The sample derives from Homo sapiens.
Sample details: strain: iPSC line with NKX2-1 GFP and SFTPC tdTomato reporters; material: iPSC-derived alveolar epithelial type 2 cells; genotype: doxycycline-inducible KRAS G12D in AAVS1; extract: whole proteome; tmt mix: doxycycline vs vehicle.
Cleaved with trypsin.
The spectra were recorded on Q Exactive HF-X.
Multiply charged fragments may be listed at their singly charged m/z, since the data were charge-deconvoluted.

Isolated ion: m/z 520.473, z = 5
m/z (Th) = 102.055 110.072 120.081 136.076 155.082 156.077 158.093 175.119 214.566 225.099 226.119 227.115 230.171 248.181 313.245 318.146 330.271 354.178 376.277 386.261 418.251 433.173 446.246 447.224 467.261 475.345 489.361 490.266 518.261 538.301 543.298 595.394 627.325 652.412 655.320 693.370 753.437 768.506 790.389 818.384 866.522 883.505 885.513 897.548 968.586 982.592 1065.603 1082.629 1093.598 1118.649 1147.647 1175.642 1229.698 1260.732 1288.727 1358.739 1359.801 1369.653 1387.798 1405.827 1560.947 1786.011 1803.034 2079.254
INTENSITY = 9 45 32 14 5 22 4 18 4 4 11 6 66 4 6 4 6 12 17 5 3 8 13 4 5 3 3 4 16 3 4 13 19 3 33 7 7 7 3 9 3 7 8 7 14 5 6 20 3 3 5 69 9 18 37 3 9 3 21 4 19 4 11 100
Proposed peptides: {"FPGYDSESK(tmt)EFNAEVHRK(tmt)": "90%"}
Calculated mass: 2597.3280 Da | Explained intensity: 33% | Bonds covered: 8 of 17 | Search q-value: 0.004 | Source protein: Large ribosomal subunit protein uL18 (RPL5, P46777) | Protein positions: 180-197 | Stretches of unproven order: F1-E7, S8-K9, V15-R17
Annotated peaks: 230.171 is intact tag | 110.072 is imm(H) | 120.081 is imm(F) | 1082.629 is y7+ | 376.277 is y1+ | 136.076 is imm(Y) | 968.586 is y6+ | 1803.034 is y11+ | 102.055 is imm(E) | 1229.698 is y8+ | 433.173 is int. PGYD | 768.506 is y4+ | 897.548 is y5+ | 1065.603 is y7-NH3+ | 1786.011 is y11-NH3+ | 318.146 is int. PGY | 652.412 is y3-NH3+ | 1369.653 is b10+ | 1358.739 is y9+